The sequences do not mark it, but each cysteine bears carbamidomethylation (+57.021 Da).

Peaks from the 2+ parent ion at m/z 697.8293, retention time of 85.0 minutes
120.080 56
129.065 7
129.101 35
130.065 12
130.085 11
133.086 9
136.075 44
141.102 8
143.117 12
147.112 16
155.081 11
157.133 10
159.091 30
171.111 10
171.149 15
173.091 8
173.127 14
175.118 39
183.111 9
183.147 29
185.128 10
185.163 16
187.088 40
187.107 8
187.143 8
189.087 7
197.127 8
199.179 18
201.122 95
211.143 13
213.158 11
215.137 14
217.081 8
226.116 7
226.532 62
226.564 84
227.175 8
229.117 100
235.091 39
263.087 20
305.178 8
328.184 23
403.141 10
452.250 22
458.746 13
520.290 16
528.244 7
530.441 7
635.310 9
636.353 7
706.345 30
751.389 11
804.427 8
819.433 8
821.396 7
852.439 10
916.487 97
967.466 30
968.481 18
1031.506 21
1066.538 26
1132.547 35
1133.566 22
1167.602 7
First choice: MMTDPIADMLTR [99%]
Formula: C57H99N15O19S3 | Calculated monoisotopic mass: 1393.6404 Da | Error: +2.6 ppm | Share of listed intensity explained: 24% | Cleavages seen: 8 of 11 | Observed mass: 1393.644 Da | Residues the ladder does not order: M9-T11
Assignments: y8 (916.49), y1 (175.12), a2 (235.09), y10 (1132.55), y6 (706.35), y9 (1031.51), b2 (263.09), y4 (520.29), y8 2+ (458.75), y5 (635.31), y7 (819.43), PIADM internal (528.24)

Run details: Experimental condition: material: tomb wall material. Digest: trypsin. Instrument = Orbitrap Exploris 480.